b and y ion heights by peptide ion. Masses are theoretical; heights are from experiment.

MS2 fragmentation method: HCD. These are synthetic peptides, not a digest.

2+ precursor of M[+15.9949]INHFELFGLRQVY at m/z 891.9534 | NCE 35
182.081	32	y1
261.127	28	b2
375.170	20	b3
512.229	13	b4
565.309	17	y4
659.297	9	b5
678.393	13	y5
704.872	24	y11++
735.415	43	y6
761.894	12	y12++
788.340	13	b6
818.436	13	y13++
882.483	62	y7
995.567	47	y8
1124.610	88	y9
1271.678	100	y10
1408.737	31	y11
1522.780	17	y12

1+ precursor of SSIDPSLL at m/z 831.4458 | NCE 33
132.102	2	y1
175.071	15	b2
245.186	22	y2
288.155	6	b3
332.218	8	y3
403.182	32	b4
429.271	100	y4
500.235	8	b5
544.298	9	y5
587.267	10	b6
700.351	17	b7

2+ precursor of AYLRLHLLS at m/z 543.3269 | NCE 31
110.071	3	imm H
219.134	13	y2
235.108	6	b2
377.722	100	b6++
434.264	94	b7++
469.277	2	y4
490.806	26	b8++
504.293	6	b4
507.808	3	y8++
617.377	7	b5
738.462	4	y6
754.436	79	b6
851.546	9	y7
867.520	26	b7

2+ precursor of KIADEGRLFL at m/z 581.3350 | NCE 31
132.102	34	y1
242.186	14	b2
279.170	66	y2
385.711	10	b7++
428.250	52	b4
442.253	30	b8++
515.788	21	b9++
734.420	44	y6
770.416	15	b7
849.446	30	y7
883.500	93	b8
920.484	100	y8
1030.568	17	b9
1033.568	31	y9

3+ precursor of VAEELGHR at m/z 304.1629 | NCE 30
156.593	7	y2++
171.113	10	b2
175.119	100	y1
185.103	10	y3++
241.645	12	y4++
300.155	2	b3
312.178	15	y2
369.199	88	y3
370.688	2	y6++
482.283	59	y4
542.282	3	b5
611.326	58	y5
740.369	10	y6